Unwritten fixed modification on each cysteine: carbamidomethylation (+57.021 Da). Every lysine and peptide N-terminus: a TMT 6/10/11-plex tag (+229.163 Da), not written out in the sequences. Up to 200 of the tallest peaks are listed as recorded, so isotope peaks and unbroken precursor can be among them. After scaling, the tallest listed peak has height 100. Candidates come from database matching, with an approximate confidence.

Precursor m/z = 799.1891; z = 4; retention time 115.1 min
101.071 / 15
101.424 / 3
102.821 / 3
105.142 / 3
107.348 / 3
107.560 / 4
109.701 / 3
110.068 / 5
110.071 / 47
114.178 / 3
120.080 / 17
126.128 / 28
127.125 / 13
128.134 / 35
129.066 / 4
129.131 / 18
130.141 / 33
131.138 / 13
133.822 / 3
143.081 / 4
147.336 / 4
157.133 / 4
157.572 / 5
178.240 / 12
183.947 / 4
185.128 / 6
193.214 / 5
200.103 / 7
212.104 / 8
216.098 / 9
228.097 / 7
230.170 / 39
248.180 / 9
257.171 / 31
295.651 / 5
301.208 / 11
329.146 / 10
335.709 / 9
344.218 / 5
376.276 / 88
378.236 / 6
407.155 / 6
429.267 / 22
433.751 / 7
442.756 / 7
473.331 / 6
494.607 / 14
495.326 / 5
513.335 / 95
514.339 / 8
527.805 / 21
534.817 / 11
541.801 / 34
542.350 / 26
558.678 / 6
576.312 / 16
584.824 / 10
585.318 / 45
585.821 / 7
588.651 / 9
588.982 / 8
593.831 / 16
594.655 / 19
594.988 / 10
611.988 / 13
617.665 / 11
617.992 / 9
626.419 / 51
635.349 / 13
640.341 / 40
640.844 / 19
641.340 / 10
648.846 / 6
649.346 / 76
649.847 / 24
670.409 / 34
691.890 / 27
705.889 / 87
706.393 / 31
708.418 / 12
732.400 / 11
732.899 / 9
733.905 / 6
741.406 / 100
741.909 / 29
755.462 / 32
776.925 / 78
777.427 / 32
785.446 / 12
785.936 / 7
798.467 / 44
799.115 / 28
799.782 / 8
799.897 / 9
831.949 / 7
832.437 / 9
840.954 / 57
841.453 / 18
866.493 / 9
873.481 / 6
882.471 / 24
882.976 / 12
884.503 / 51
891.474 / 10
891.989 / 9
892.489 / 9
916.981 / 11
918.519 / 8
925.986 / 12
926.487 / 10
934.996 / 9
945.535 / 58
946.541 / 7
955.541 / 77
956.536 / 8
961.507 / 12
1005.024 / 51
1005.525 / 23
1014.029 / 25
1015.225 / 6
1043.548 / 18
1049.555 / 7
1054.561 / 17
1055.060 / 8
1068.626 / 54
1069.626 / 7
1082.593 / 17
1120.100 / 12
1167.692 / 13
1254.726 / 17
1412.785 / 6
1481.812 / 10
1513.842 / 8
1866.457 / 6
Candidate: AQIQQFHSQIAAQTSASVLAEELHK (99%)
Modifications: only the fixed ones
Molecular formula: C135[13C]8H231N37[15N]2O43
Precursor error: -0.8 ppm
Matched intensity: 79%
Backbone bonds with an ion: 23 of 24
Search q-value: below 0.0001
From protein: Ribosome receptor lysine/proline rich domain-containing protein (KTN1, A0ABI7YP03)
Protein positions: 583-607
Protein's organism: Felis catus
Neutral mass: 3192.727 Da
Order not shown by the fragments: Q5-F6
Fragment assignments:
imm. Q 101.071
imm. H 110.071
imm. F 120.080
reporter 126.128
reporter 127.125
reporter 128.134
reporter 129.131
reporter 130.141
reporter 131.138
internal-AA 143.081
internal-IA-CO 157.133
internal-IA 185.128
internal-AQ 200.103
internal-SQ 216.098
intact tag 230.170
y2^2+ 257.171
b1 301.208
y1 376.276
y4^2+ 378.236
b2 429.267
y5-H2O^2+ 433.751
y5^2+ 442.756
y2-H2O 495.326
y2 513.335
y2 isotope 514.339
y7^2+ 534.817
b7^2+ 541.801
b3 542.350
b8-H2O^2+ 576.312
b8^2+ 585.318
b8^2+ isotope 585.821
y3 626.419
b9-H2O^2+ 640.341
b9-H2O^2+ isotope 640.844
b9-H2O^2+ 2nd isotope 641.340
b9^2+ 649.346
b9^2+ isotope 649.847
b4 670.409
b10^2+ 705.889
b10^2+ isotope 706.393
b11-H2O^2+ 732.400
b11-H2O^2+ isotope 732.899
b11^2+ 741.406
b11^2+ isotope 741.909
y4 755.462
b12^2+ 776.925
b12^2+ isotope 777.427
b13-H2O^2+ 831.949
b13-NH3^2+ 832.437
b13^2+ 840.954
b13^2+ isotope 841.453
y5-H2O 866.493
b14-H2O^2+ 882.471
b14-H2O^2+ isotope 882.976
y5 884.503
b14^2+ 891.474
b15-H2O^2+ 925.986
b15-H2O^2+ isotope 926.487
b15^2+ 934.996
b6 945.535
b6 isotope 946.541
y6 955.541
y6 isotope 956.536
b16-H2O^2+ 961.507
b17-H2O^2+ 1005.024
b17-H2O^2+ isotope 1005.525
b17^2+ 1014.029
b18-H2O^2+ 1054.561
b18-H2O^2+ isotope 1055.060
y7 1068.626
y7 isotope 1069.626
b7 1082.593
b19^2+ 1120.100
y8 1167.692
y9 1254.726
y11 1412.785
b11 1481.812
y12 1513.842

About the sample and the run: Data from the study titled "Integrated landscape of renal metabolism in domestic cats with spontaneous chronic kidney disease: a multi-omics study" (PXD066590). organism=Felis catus. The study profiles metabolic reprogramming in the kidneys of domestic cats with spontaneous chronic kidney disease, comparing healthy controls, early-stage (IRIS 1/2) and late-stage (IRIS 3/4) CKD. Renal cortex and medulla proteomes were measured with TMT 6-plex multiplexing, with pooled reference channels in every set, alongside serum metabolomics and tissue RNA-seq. Conditions of this sample: material: kidney medulla. For digestion, trypsin was used. The instrument in this experiment was Orbitrap Fusion Lumos.